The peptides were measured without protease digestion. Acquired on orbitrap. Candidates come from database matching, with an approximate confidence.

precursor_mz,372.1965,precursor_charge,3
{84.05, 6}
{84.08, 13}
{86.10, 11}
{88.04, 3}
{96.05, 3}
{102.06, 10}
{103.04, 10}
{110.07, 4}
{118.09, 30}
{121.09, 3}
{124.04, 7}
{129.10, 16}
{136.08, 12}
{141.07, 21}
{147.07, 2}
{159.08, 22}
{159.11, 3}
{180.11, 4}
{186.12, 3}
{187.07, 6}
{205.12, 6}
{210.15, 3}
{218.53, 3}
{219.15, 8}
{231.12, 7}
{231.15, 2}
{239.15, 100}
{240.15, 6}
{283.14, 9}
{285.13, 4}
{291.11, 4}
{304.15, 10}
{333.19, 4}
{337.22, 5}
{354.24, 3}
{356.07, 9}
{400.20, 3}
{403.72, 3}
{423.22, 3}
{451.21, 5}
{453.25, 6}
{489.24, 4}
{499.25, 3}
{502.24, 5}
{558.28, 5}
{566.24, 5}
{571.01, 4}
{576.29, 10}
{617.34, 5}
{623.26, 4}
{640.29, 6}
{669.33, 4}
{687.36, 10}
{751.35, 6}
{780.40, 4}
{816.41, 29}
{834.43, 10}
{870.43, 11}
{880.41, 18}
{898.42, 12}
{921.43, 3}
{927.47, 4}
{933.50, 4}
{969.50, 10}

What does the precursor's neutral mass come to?
Multiplying (m/z − 1.00728) by 3 gives a neutral mass of 1113.568 Da.

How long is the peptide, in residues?
9 residues long.

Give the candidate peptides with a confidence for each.
RM(+15.99)FDGKFVV 0.99

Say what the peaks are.
118.09 -> y_1 | 304.15 -> b_2 | 451.21 -> b_3 | 566.24 -> b_4 | 623.26 -> b_5 | 751.35 -> b_6 | 898.42 -> b_7 | 499.25 -> b_8^2 | 240.15 -> b_2-64 | 502.24 -> b_4-64 | 687.36 -> b_6-64 | 834.43 -> b_7-64 | 880.41 -> b_7-18 | 933.50 -> b_8-64 | 423.22 -> a_3 | 870.43 -> a_7 | 84.08 -> Imm-K-17 | 88.04 -> Imm-D

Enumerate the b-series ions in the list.
b2, b3, b4, b5, b6, b7 and b8.